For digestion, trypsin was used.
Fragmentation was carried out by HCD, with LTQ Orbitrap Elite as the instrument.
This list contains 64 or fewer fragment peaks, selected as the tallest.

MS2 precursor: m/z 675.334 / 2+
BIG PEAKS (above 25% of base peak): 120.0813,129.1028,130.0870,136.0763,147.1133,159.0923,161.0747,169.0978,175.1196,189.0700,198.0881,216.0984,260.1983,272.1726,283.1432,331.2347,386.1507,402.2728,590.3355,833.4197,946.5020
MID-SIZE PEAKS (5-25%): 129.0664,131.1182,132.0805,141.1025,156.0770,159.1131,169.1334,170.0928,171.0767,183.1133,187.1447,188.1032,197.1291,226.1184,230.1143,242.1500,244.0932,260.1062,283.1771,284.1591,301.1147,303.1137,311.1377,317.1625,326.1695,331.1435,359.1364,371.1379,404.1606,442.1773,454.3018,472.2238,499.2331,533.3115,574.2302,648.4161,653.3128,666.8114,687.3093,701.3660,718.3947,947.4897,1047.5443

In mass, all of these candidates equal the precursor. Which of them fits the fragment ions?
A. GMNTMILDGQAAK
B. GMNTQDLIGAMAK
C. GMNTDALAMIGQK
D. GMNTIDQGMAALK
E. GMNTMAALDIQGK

Answer: D
In terms of matched b and y ions, the counts are 6 for A, 7 for B, 6 for C, 13 for D and 6 for E.

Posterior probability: 99%
Peak assignments: 129.1028 y1-H2O; 130.0870 y1-NH3; 147.1133 y1; 161.0747 a2; 189.0700 b2; 260.1062 int. GMA; 260.1983 y2; 301.1147 int. DQG; 303.1137 b3; 331.1435 int. GMAA; 331.2347 y3; 386.1507 b4-H2O; 402.2728 y4; 404.1606 b4; 499.2331 b5-H2O; 533.3115 y5; 590.3355 y6; 701.3660 y7-NH3; 718.3947 y7; 833.4197 y8; 946.5020 y9; 1047.5443 y10